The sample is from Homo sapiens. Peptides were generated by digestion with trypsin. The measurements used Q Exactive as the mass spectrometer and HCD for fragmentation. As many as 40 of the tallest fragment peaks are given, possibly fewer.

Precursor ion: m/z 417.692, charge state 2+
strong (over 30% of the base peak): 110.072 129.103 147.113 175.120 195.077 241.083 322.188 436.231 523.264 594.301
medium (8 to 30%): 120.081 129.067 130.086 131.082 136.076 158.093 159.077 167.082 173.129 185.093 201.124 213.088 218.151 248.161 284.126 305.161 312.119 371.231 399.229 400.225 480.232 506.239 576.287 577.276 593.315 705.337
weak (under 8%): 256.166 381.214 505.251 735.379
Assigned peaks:
m/z 175.120: y1
m/z 322.188: y2
m/z 436.231: y3
m/z 523.264: y4
m/z 594.301: y5
m/z 705.337: y6
m/z 241.083: b2
m/z 312.119: b3
m/z 158.093: y1-NH3
m/z 305.161: y2-NH3
m/z 505.251: y4-H2O
m/z 506.239: y4-NH3
m/z 576.287: y5-H2O
m/z 577.276: y5-NH3
m/z 213.088: a2
m/z 284.126: a3
m/z 131.082: int. AS-CO
m/z 159.077: int. AS
m/z 120.081: F immonium
Top hit: EE(-h2o)ASNFR
Chance of being right: 55%
Also possible: E(-h2o)EASNFR, 35%
The peaks do not settle the modification site.
Protein: Proteasome subunit alpha type-3 (PSMA3, P25788)